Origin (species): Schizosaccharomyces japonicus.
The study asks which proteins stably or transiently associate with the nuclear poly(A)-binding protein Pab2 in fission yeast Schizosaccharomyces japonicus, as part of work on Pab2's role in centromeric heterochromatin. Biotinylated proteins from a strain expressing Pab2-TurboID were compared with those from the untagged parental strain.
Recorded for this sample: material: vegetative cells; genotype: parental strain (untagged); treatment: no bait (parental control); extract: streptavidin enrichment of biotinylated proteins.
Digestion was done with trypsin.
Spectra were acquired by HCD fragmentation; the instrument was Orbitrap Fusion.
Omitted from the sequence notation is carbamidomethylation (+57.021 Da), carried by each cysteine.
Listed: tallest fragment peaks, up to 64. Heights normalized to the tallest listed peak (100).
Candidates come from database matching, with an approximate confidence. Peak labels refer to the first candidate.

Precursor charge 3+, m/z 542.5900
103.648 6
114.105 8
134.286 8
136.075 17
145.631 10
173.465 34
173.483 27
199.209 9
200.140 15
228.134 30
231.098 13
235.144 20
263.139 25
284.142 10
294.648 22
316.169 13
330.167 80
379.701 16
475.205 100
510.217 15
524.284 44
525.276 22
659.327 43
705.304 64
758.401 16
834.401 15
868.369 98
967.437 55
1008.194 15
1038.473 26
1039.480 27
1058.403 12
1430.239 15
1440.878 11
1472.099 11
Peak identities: 136.075 = imm Y; 235.144 = internal VY-28; 263.139 = internal VY; 294.648 = b5(2+); 330.167 = b6(2+); 379.701 = b7(2+); 475.205 = b4; 659.327 = b6; 705.304 = y6; 758.401 = b7; 868.369 = y7; 967.437 = y8; 1038.473 = y9; 1039.480 = y9+i
Leading candidate: HAEHIAVYGEENEK
ID confidence: 0.90
Elemental formula: C70H104N20O25
Mass error: +0.0 ppm
Intensity explained: 64%
From protein: Glutamine synthetase (gln1, B6JVF1)
Residues: 264-277
Protein's organism: Schizosaccharomyces japonicus
Precursor neutral mass: 1624.748 Da